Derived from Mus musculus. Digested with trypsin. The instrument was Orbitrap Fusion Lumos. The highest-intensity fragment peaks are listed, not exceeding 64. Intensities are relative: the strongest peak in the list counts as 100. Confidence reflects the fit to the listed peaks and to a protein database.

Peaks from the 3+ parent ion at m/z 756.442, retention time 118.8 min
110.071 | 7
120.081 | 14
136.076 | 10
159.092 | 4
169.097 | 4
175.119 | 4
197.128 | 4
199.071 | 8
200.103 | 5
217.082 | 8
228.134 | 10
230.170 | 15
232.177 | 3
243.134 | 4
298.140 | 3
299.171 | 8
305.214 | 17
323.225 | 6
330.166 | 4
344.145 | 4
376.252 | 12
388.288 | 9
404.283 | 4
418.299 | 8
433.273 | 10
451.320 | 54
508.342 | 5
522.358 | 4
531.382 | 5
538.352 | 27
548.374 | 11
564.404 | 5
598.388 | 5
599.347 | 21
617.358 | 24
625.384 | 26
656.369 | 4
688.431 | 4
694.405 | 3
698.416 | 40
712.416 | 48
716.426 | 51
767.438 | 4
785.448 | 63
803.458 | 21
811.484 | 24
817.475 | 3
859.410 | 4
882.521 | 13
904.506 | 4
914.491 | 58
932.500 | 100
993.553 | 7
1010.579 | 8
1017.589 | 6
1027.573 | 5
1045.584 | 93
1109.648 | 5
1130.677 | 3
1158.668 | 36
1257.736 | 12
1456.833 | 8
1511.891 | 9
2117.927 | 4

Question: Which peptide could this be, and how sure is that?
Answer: [+304.2071]-AGPSVSELIVQAVSSSK[+304.2071] (confidence 99%)

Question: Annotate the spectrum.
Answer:
199.071	internal SE-H2O
200.103	internal QA
217.082	internal SE
228.134	internal VQ
243.134	internal EL
299.171	internal VQA
305.214	whole tag
330.166	internal SEL
376.252	b1+
433.273	b2+
451.320	y1+
538.352	y2+
599.347	b4-H2O+
617.358	b4+
625.384	y3+
688.431	a5+
694.405	y4-H2O+
698.416	b5-H2O+
712.416	y4+
716.426	b5+
767.438	y12-H2O++
785.448	b6-H2O+
803.458	b6+
811.484	y5+
817.475	y13-NH3++
882.521	y6+
904.506	a7+
914.491	b7-H2O+
932.500	b7+
993.553	y7-NH3+
1010.579	y7+
1017.589	a8+
1027.573	b8-H2O+
1045.584	b8+
1109.648	y8+
1130.677	a9+
1158.668	b9+
1257.736	b10+
1456.833	b12+

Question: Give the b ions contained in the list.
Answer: b1, b2, b4, b5, b6, b7, b8, b9, b10 and b12.

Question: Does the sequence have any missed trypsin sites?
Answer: Missed cleavages: none.

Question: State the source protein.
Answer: Histone H1.1 (H1-1, P43275), residues 38 to 54.